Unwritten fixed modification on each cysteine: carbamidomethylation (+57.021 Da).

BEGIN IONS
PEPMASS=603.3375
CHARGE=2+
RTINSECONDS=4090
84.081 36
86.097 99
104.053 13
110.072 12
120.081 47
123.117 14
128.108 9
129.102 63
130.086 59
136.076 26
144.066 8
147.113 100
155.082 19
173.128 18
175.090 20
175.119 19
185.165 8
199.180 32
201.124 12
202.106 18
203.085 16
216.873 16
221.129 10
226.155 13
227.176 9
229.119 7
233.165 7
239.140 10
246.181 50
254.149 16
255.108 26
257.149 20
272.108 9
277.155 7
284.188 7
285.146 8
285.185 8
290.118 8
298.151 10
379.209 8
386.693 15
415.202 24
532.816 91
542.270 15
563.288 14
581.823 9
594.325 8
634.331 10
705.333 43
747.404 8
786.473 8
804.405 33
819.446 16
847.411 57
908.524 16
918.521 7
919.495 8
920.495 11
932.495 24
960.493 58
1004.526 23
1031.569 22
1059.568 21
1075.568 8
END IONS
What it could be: {"(+26)-DRPFFTGLVK": "fair"}
Neutral mass: 1204.660 Da
Peak assignments: 84.081 = imm K-NH3; 86.097 = imm L/I; 120.081 = imm F; 129.102 = y1-H2O+; 130.086 = y1-NH3+; 147.113 = y1+; 246.181 = y2+; 298.151 = b2+; 386.693 = b6-H2O++; 415.202 = b7-H2O++; 532.816 = y9++; 542.270 = b4+; 847.411 = b7+; 908.524 = y8+; 932.495 = a8+; 960.493 = b8+; 1031.569 = a9+; 1059.568 = b9+

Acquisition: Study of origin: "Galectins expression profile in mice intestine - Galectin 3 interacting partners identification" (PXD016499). The sample derives from Mus musculus. Digestion: trypsin. MS2 fragmentation method: HCD.